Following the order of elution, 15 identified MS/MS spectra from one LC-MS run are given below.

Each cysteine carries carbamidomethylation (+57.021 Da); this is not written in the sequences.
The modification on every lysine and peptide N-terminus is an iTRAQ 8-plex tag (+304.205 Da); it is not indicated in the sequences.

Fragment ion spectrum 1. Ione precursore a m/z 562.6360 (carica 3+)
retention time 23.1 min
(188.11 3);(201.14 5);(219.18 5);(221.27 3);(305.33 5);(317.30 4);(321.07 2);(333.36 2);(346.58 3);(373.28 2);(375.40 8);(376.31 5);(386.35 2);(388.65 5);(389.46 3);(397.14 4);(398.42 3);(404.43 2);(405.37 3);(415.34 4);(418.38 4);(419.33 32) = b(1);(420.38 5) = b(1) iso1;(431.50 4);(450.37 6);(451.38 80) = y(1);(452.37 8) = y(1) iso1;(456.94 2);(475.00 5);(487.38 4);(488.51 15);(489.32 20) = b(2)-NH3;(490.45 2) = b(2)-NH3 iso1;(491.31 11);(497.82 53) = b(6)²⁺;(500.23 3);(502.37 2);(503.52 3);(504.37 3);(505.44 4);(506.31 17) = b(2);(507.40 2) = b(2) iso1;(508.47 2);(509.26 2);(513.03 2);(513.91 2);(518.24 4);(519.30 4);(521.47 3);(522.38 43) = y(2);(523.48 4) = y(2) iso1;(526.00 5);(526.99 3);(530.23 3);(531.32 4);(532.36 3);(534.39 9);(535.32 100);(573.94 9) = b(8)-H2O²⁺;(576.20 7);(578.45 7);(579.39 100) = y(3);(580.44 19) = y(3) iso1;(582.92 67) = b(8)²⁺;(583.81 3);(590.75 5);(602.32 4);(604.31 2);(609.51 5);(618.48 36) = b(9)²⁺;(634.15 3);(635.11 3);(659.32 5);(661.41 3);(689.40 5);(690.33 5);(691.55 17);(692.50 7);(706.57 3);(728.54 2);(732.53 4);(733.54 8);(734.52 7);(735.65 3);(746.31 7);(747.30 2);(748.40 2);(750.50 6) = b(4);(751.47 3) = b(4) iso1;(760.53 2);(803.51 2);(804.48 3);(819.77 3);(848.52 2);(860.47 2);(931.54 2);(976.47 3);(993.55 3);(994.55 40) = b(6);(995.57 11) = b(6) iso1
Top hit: NSPM(ox)EDLGAK (99%)

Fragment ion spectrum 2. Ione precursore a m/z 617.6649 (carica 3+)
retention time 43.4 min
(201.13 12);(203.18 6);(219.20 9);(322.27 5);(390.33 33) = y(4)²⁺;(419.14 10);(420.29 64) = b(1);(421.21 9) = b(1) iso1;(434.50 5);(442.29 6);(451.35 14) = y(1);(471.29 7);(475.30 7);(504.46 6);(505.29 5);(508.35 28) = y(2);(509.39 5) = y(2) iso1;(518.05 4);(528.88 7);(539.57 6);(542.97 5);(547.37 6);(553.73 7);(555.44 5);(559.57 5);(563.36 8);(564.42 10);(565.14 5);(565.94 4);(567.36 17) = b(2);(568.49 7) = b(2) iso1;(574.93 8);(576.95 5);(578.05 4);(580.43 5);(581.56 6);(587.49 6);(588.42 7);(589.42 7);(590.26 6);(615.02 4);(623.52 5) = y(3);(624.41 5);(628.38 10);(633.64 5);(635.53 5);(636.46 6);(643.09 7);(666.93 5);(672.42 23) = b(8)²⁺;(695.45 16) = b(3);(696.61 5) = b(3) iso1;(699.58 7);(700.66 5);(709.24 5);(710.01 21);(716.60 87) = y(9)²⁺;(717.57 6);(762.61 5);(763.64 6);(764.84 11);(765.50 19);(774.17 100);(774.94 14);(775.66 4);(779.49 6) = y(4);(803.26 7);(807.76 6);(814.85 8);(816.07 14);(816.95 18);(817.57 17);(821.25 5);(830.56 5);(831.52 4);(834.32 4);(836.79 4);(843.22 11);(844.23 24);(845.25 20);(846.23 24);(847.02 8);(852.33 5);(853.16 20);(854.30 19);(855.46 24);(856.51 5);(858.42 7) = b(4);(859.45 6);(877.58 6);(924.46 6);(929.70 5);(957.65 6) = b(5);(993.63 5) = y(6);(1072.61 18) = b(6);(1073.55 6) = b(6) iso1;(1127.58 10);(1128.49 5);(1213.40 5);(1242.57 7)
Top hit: DFQYVDRDGK (99%)

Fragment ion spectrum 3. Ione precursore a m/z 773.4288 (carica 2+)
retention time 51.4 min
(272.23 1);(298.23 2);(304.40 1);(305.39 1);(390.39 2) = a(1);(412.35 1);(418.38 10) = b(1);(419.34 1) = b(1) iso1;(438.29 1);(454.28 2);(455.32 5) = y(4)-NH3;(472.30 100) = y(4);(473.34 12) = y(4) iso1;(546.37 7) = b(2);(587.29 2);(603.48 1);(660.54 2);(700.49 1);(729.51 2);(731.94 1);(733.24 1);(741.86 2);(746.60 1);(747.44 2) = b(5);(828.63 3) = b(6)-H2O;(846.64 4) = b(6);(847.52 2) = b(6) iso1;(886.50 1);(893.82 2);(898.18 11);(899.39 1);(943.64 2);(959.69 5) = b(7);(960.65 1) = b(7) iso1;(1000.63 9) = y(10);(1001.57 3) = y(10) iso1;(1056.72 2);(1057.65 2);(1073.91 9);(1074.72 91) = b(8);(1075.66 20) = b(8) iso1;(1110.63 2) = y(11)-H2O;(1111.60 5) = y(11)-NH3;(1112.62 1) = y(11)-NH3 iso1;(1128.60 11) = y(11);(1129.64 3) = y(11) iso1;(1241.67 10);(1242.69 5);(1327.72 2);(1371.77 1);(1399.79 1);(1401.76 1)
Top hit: IQGGSVLDPAER (99%)

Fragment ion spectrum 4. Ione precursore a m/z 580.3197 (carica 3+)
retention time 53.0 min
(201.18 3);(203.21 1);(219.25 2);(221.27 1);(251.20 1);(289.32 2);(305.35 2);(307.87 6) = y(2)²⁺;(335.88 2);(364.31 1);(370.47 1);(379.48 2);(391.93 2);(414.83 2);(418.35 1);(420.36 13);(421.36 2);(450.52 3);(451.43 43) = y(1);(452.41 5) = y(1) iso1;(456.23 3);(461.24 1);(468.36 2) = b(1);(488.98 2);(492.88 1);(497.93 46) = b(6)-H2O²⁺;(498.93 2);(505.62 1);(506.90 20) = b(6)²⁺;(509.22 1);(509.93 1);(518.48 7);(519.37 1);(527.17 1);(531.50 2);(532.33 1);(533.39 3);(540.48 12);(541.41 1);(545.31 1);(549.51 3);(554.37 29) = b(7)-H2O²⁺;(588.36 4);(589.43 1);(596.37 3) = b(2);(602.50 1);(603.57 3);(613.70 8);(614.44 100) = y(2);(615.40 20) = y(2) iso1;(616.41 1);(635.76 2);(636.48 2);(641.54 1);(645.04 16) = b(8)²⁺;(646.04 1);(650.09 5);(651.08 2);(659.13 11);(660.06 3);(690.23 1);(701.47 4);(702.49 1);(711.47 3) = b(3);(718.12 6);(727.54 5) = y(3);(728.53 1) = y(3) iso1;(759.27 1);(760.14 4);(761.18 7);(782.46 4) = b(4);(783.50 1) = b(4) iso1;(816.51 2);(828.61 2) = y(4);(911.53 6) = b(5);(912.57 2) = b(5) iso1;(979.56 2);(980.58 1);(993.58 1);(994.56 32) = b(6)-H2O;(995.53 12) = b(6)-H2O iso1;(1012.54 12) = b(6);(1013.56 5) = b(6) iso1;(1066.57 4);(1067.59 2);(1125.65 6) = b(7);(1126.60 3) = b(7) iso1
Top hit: YQDAETLYK (99%)

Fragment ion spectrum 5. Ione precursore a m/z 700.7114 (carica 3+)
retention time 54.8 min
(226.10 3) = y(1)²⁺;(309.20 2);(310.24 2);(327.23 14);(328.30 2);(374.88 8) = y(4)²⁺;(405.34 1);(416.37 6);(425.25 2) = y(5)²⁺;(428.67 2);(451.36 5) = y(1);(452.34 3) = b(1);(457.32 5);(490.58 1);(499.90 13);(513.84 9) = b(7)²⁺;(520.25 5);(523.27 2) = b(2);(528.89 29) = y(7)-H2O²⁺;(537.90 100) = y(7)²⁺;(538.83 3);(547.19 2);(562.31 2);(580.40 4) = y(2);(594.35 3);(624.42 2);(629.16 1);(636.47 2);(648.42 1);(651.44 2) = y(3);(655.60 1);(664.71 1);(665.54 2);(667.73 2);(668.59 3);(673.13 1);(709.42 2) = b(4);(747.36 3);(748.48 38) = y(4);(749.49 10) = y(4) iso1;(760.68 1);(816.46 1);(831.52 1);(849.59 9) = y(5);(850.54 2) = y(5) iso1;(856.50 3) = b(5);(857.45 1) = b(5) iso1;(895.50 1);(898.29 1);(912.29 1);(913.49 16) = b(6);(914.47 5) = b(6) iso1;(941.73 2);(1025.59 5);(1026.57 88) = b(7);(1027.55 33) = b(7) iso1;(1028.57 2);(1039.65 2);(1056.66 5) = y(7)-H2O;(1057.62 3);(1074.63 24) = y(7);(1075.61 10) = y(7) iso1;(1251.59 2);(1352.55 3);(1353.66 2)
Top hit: FAADM(ox)GIPQTPAEK (99%)

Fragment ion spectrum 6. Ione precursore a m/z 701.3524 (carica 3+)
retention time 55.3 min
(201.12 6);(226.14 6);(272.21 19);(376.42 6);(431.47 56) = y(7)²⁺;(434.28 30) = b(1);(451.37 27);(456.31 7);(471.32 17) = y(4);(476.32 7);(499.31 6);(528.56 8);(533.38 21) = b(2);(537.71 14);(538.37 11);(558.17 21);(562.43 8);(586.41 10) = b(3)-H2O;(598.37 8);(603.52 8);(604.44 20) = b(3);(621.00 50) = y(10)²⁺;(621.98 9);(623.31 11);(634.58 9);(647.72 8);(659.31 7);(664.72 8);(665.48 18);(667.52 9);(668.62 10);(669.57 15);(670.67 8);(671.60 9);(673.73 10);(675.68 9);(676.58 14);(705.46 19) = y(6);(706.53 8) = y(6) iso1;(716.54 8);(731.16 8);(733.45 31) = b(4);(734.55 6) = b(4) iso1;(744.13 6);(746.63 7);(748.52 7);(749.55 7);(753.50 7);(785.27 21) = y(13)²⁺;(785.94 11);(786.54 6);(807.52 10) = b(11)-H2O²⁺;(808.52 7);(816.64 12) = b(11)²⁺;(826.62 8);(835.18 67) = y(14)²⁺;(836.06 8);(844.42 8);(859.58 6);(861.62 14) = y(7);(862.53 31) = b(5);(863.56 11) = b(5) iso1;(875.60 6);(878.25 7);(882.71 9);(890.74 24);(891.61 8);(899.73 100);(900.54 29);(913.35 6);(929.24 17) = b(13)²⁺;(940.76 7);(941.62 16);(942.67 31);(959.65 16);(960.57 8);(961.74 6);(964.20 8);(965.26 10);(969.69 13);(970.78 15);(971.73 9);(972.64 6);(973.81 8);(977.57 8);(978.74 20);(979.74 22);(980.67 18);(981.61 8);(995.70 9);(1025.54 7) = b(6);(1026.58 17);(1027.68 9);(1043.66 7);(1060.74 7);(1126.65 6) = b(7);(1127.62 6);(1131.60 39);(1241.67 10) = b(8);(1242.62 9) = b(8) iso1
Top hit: EVAEEYTDRFSPQAR (99%)

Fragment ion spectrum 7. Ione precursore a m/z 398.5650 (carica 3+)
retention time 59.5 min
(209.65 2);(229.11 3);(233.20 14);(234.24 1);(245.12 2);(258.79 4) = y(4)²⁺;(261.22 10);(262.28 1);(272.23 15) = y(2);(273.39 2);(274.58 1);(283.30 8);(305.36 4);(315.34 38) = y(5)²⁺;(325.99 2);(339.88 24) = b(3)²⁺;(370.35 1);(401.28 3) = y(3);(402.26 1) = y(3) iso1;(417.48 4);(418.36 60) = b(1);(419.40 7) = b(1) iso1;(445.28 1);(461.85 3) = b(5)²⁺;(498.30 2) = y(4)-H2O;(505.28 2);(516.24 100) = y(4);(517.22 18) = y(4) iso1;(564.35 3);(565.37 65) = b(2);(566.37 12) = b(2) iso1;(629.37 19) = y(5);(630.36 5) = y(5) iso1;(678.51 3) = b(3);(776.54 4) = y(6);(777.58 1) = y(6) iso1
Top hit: LFIDEPR (99%)

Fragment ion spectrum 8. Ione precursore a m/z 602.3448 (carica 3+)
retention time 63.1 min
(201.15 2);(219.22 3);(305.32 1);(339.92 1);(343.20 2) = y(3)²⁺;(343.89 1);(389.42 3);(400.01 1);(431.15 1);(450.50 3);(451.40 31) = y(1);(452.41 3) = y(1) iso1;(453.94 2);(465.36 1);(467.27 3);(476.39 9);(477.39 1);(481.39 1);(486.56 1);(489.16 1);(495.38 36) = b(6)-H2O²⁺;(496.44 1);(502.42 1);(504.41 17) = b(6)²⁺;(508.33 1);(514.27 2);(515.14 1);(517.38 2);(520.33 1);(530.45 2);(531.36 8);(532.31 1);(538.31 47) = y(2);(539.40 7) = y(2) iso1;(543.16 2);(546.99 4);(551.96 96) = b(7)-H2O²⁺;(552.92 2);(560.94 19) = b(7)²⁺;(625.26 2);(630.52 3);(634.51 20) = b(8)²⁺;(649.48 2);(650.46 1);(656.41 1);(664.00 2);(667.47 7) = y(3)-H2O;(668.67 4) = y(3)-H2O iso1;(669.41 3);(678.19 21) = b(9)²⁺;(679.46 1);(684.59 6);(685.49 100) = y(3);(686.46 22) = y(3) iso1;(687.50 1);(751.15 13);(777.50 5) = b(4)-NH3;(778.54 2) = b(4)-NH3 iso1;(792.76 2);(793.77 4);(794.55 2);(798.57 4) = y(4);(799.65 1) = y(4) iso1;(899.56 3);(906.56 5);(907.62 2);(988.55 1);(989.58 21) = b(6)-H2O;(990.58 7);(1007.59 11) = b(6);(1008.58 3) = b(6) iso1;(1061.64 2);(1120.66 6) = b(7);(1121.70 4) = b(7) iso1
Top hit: AMMRRGLM(ox)SK (95%)

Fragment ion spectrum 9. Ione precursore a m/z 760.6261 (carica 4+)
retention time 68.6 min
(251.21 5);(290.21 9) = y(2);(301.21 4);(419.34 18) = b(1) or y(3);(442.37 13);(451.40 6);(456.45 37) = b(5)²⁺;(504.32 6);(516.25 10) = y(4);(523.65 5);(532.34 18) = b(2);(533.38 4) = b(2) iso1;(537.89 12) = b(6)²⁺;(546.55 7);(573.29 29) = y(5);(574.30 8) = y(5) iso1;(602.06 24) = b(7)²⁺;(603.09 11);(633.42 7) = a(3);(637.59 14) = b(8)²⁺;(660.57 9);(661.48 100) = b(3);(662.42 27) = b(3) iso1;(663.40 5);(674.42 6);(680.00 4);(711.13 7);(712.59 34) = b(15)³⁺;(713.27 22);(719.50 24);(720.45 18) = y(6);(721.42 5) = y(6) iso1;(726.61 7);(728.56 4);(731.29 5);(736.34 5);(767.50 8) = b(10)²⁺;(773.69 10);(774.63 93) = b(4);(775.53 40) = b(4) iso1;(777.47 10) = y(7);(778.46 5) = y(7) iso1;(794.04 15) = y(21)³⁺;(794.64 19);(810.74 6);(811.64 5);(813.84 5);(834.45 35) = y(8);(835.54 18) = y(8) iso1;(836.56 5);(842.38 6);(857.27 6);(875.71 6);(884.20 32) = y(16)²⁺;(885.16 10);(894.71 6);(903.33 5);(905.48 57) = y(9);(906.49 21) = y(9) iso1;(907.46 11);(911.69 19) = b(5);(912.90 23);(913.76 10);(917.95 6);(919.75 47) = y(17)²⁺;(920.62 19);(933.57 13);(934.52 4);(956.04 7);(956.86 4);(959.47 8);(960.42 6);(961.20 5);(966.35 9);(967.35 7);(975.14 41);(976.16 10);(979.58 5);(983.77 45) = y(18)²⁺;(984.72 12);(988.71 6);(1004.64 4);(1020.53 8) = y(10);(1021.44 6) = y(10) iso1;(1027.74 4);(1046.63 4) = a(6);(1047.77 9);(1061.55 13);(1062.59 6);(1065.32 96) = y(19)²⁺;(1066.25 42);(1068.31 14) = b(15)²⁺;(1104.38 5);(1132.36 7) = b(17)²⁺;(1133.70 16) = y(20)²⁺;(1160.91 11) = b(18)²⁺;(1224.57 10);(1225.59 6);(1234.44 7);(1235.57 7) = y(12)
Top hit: NLELHYQAFLRDSQDAGGFGPEDR (99%)

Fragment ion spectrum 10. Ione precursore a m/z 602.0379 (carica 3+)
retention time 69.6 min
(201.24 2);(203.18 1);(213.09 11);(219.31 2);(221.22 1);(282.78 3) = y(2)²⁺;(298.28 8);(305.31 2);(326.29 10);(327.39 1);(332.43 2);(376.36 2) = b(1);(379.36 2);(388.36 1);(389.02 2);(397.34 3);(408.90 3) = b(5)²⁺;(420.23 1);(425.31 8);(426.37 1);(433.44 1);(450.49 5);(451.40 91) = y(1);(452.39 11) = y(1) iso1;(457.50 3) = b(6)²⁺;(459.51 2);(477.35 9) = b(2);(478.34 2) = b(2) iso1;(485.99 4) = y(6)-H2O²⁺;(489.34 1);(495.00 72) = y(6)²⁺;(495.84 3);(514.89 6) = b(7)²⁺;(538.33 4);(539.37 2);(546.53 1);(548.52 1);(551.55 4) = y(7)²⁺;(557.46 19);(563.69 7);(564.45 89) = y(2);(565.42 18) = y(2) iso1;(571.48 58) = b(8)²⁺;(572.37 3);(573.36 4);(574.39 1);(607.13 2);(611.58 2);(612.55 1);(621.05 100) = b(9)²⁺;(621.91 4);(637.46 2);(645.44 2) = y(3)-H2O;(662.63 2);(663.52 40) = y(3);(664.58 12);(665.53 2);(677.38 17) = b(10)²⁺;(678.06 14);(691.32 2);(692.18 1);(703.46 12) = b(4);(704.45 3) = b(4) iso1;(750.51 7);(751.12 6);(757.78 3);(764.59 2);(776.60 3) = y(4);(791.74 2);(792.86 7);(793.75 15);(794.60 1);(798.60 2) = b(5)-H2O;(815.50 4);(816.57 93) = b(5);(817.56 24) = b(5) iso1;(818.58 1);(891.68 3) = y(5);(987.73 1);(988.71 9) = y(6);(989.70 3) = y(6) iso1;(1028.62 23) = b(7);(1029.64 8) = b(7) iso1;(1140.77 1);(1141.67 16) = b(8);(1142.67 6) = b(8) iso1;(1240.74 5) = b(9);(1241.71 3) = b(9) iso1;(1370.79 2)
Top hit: ATPEIPDIVLK (99%)

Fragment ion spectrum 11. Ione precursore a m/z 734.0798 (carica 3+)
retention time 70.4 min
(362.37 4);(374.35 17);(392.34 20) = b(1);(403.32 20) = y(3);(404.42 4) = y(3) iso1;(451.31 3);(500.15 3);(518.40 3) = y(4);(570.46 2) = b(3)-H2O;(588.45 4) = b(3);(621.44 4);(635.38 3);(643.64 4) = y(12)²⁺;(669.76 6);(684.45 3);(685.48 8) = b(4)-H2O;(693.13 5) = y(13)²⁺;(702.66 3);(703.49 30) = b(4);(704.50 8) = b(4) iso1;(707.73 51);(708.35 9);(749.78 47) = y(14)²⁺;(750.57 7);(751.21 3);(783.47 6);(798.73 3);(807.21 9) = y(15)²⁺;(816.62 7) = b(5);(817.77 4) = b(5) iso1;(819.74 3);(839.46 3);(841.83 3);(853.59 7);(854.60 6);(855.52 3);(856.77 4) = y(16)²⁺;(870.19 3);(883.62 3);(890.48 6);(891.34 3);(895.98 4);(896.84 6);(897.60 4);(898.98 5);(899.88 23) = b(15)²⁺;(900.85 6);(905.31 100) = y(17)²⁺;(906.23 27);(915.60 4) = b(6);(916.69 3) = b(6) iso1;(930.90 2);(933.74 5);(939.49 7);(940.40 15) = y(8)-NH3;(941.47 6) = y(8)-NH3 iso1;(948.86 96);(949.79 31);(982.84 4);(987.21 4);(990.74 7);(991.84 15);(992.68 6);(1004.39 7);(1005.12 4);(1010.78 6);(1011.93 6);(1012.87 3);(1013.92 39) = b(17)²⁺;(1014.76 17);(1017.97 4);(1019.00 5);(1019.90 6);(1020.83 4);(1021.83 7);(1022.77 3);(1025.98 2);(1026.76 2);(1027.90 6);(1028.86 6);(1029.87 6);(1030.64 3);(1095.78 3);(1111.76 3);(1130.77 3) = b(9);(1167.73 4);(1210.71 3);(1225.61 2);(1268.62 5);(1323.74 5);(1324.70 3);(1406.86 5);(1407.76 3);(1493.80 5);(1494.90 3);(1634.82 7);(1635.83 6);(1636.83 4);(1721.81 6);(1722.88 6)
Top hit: SPVDIVTGGISPVRDLDR (99%)

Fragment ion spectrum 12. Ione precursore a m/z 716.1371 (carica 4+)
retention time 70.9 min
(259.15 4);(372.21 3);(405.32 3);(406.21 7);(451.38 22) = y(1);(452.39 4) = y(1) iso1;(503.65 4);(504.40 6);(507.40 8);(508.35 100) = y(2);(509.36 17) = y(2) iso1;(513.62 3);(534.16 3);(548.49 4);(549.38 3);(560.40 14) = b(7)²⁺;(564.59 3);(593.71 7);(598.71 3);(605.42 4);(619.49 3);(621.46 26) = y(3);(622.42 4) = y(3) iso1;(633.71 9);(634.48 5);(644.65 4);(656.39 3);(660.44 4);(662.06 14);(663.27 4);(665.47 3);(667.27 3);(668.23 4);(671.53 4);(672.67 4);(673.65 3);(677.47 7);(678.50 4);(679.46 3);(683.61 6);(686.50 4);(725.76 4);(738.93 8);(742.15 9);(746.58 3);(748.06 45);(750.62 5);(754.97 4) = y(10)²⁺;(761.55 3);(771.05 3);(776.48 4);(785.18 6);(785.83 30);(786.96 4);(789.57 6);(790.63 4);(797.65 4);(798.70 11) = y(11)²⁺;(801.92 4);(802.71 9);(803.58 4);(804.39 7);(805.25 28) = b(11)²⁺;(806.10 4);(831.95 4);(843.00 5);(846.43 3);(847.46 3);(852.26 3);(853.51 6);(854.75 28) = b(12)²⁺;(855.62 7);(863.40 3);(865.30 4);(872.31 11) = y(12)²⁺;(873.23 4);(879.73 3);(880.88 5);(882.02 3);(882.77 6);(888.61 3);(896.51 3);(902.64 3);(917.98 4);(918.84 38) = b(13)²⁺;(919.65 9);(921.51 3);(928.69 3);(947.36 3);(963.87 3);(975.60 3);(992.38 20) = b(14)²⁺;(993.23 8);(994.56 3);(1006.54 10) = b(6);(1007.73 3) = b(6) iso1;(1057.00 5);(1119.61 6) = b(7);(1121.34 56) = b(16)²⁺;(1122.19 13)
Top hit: SQVEEELFSVRVQM(ox)EELGK (90%)

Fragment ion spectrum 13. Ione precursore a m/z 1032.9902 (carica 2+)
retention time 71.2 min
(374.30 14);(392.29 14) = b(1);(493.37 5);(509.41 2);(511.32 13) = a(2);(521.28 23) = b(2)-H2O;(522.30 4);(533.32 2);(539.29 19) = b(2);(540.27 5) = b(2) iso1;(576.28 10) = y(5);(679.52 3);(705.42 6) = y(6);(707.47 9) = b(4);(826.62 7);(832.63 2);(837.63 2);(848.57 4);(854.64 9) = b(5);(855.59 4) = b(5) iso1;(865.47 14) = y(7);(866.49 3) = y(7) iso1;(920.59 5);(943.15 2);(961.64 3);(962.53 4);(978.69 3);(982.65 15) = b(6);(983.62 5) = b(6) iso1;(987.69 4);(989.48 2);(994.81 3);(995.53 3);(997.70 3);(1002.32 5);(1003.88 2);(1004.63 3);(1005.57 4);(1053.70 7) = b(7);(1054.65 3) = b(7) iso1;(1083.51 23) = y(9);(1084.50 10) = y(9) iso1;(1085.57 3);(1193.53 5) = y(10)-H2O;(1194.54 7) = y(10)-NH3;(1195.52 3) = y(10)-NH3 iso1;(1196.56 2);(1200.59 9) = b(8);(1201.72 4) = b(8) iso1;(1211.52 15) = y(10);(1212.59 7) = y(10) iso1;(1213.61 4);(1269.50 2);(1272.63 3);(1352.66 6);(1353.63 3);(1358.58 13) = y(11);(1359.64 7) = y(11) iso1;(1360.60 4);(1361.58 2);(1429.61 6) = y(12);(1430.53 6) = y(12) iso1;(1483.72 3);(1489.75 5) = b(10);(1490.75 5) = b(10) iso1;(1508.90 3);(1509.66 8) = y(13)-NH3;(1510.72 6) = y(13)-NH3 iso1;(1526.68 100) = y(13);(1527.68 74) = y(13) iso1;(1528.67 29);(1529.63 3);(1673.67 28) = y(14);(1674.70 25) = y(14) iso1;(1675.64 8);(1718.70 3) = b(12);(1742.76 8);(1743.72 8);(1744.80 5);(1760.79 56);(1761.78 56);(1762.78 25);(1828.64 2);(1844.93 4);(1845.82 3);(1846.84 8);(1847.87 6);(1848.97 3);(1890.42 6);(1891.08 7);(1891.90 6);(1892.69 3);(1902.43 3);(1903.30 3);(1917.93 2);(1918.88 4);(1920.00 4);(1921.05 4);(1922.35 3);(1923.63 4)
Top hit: SFPAFQAFCETQGDR (99%)

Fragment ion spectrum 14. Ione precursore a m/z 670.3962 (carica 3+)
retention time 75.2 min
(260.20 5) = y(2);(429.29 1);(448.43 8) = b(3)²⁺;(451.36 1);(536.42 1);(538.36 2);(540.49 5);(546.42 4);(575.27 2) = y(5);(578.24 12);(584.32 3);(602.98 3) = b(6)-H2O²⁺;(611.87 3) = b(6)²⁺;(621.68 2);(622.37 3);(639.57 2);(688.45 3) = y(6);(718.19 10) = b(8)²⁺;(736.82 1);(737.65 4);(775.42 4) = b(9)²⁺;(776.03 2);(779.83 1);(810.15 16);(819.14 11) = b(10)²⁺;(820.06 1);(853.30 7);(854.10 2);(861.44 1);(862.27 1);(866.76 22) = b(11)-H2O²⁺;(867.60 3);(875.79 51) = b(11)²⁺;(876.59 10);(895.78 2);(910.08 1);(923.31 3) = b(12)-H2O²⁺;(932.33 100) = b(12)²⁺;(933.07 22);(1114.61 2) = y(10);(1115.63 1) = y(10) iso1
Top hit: SAKPETVIDSLLQ (99%)

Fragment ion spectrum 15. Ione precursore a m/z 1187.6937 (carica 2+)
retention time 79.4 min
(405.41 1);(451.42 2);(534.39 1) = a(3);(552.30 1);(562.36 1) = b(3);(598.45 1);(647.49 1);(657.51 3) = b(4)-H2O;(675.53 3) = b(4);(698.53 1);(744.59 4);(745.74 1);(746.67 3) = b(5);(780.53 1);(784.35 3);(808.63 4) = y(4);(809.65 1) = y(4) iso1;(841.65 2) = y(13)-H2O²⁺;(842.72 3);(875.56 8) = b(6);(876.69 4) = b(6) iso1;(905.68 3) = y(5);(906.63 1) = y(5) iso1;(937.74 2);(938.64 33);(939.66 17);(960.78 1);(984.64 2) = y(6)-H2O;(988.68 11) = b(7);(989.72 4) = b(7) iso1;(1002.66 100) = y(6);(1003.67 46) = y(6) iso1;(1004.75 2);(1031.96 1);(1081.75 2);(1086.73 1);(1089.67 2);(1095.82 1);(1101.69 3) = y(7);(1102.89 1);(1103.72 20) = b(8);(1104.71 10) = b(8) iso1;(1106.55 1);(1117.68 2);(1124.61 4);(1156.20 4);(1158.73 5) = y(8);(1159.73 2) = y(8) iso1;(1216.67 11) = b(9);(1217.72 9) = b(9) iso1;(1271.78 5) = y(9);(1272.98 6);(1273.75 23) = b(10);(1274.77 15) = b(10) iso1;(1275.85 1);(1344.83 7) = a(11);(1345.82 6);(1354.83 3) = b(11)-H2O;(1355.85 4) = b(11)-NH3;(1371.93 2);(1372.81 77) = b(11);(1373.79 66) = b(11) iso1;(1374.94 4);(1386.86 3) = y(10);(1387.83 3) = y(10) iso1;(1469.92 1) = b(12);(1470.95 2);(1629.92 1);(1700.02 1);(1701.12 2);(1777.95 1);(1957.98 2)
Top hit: LGSIAEIDLGVPPPIM(ox)K (99%)

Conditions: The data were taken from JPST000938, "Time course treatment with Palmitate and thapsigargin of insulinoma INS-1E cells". Sample origin: Rattus rattus. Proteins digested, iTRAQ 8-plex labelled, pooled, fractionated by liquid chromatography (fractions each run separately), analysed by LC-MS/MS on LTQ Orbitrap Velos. Sample details: material: INS-1E insulinoma cells; strain: INS-1E. Digested with trypsin. How were the spectra acquired? On LTQ Orbitrap Velos, using CID. The fragment scans are low resolution (about ±0.5 m/z).